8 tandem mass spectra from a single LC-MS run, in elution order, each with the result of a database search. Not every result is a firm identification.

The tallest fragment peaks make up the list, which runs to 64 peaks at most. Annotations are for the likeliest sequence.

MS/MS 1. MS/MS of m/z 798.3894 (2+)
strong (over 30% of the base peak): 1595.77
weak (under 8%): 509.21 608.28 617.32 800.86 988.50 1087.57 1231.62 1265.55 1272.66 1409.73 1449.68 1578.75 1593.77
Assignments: 1595.77 = precursor, 1409.73 = y13, 988.50 = y9, 509.21 = b5, 1265.55 = b12, 608.28 = b6, 1272.66 = y12, 1449.68 = b14, 1087.57 = y10
Sequence: GEHNAVEDANLDLAK
Confidence in the match: 90%
Bonds covered: 6 of 14
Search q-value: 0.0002
Cleavage: one end was not made by the enzyme
Stretches of unproven order: G1-E2, N4-A5, E7-D12, L13-A14

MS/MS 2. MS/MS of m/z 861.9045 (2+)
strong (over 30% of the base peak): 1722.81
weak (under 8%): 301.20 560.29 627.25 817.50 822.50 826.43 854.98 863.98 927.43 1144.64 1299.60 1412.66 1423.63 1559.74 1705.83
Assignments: 1722.81 = precursor, 1412.66 = y14, 1299.60 = y13, 1559.74 = y15, 927.43 = y9
Sequence: YFIGDSITEHGSDPGK
Confidence in the match: 85%
Bonds covered: 4 of 15
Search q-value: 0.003
Cleavage: one end was not made by the enzyme
Stretches of unproven order: G4-I7, T8-K16

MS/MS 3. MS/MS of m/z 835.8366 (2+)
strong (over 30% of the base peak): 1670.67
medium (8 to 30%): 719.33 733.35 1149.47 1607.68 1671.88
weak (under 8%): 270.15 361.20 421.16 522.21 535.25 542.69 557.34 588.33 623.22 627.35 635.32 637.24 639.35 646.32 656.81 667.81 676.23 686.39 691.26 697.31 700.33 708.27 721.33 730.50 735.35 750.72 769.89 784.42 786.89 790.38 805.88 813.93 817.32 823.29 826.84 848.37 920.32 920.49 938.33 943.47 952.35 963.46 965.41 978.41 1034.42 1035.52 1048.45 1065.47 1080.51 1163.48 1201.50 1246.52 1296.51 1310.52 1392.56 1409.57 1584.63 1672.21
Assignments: 1670.67 = precursor, 733.35 = y5, 848.37 = y6, 1048.45 = y8, 1163.48 = y9, 826.84 = precursor-H2O(2+), 938.33 = b8, 1310.52 = y10, 823.29 = b7, 361.20 = y2, 920.32 = b8-H2O, 1246.52 = y10-CH4SO, 535.25 = y3, 623.22 = b5
Sequence: SC[Carbamidomethyl]LM[Oxidation]DAEDPTC[Propionamide]WR
Confidence in the match: 90%
Bonds covered: 7 of 12
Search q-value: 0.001
Stretches of unproven order: S1-L3, A6-E7, P9-T10, W12-R13

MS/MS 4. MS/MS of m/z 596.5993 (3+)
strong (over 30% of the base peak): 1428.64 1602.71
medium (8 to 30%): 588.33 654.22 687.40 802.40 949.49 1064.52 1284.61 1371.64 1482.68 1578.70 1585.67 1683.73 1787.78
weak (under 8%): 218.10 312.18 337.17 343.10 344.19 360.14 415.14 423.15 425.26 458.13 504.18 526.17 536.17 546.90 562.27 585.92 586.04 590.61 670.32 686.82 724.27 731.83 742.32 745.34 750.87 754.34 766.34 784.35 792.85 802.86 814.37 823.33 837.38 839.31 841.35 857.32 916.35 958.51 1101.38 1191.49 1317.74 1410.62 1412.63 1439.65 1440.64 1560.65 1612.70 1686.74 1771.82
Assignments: 1602.71 = y13, 1428.64 = y12, 1064.52 = y8, 588.33 = y4, 1585.67 = y13-NH3, 949.49 = y7, 687.40 = y5, 1787.78 = precursor, 1371.64 = y11, 1284.61 = y10, 837.38 = y14(2+), 360.14 = b3, 312.18 = y2, 1101.38 = b10, 839.31 = b8, 792.85 = y13-H2O(2+), 504.18 = b5, 1410.62 = y12-H2O, 425.26 = y3, 724.27 = b7, 423.15 = int(SGYD), 343.10 = b3-NH3
Sequence: NAC[Propionamide]GSGYDFDVYLHR
Confidence in the match: 60%

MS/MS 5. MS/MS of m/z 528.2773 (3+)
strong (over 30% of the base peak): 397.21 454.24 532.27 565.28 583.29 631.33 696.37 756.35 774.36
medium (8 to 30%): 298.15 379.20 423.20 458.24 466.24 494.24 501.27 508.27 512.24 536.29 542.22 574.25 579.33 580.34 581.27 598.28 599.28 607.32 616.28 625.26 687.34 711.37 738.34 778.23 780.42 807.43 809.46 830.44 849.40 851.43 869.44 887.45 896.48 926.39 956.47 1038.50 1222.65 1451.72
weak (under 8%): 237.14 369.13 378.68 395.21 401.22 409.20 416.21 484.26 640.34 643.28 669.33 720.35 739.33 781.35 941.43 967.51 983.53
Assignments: 696.37 = y7, 583.29 = y6, 756.35 = b8-H2O, 454.24 = y5, 774.36 = b8, 565.28 = y6-H2O, 809.46 = y8, 298.15 = y3, 887.45 = b9, 896.48 = y9, 598.28 = b6-H2O, 869.44 = b9-H2O, 687.34 = b7, 1451.72 = y15-H2O, 423.20 = int(EGVH), 512.24 = b5-NH3, 967.51 = y10, 484.26 = y10(2+), 669.33 = b7-H2O
Sequence: ITENASASLLEGVHAA
Confidence in the match: 90%
Bonds covered: 7 of 15
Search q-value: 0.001
Cleavage: one end was not made by the enzyme
Stretches of unproven order: I1-S6, G12-V13, H14-A16

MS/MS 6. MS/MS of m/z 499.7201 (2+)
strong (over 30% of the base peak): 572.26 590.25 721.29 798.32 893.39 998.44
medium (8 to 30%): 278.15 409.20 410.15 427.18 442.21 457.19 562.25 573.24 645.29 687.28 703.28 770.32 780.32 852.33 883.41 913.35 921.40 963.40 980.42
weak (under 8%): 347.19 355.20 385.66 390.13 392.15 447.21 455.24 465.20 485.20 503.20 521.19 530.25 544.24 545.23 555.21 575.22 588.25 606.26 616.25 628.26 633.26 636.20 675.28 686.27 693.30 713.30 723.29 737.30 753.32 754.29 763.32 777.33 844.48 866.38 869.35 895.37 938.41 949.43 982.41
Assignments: 998.44 = precursor, 721.29 = b6, 590.25 = b5, 572.26 = y4, 687.28 = y5, 883.41 = y7, 562.25 = a5, 427.18 = b4, 770.32 = y6, 852.33 = b7, 442.21 = y7(2+), 278.15 = y2, 703.28 = b6-H2O, 409.20 = y3, 385.66 = y6(2+), 866.38 = y7-NH3
Sequence: DLT[Dehydrated]DYMMK
Confidence in the match: 90%
Bonds covered: 7 of 7
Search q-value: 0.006
Stretches of unproven order: none

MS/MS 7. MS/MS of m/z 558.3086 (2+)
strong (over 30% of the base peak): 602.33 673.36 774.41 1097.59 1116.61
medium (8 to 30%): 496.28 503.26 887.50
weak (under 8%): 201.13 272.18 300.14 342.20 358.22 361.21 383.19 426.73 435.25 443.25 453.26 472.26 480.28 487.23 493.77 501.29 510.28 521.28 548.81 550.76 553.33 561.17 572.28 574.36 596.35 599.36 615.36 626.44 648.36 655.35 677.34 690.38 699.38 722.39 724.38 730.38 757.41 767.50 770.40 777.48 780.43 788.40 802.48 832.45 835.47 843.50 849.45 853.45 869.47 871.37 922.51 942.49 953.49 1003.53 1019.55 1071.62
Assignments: 774.41 = y7, 673.36 = y6, 602.33 = y5, 887.50 = y8, 503.26 = y4, 496.28 = b5-H2O, 342.20 = b3, 435.25 = y8-H2O(2+), 443.25 = b4, 655.35 = y6-H2O
Sequence: N[Deamidated]LLTAVEQAR
Confidence in the match: 95%
Bonds covered: 5 of 9
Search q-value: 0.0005
Stretches of unproven order: N1-L2, E7-R10

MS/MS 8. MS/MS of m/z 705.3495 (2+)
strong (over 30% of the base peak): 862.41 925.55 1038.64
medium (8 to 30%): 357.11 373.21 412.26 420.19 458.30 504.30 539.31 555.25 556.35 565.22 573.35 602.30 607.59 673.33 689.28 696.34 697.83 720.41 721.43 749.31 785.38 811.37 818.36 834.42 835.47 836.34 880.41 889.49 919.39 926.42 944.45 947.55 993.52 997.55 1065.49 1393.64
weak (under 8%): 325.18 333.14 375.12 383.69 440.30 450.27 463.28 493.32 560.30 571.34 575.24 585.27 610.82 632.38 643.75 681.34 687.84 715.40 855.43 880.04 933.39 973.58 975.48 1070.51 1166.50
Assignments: 573.35 = y4, 696.34 = precursor-NH3(2+), 947.55 = y7, 836.34 = b8, 689.28 = b7, 720.41 = y5, 575.24 = b6, 375.12 = b4
Sequence: DGSDSLNFWLVR picked at isotope +1
Confidence in the match: 70%

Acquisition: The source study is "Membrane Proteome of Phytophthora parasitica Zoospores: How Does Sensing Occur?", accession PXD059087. Organism(s): Phytophthora nicotianae. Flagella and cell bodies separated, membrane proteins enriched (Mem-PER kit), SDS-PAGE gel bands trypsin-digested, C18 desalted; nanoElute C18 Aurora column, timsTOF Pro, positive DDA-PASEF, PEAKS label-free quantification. Recorded for this sample: material: zoospore flagella membrane fraction; time: zoospore stage; medium: V8 liquid medium, then 2% water agar for 7 days, zoospores released in water; extract: membrane-enriched (Mem-PER), SDS-PAGE gel band in-gel tryptic digest. Digestion of the proteins employed trypsin. For these measurements the instrument was timsTOF Pro.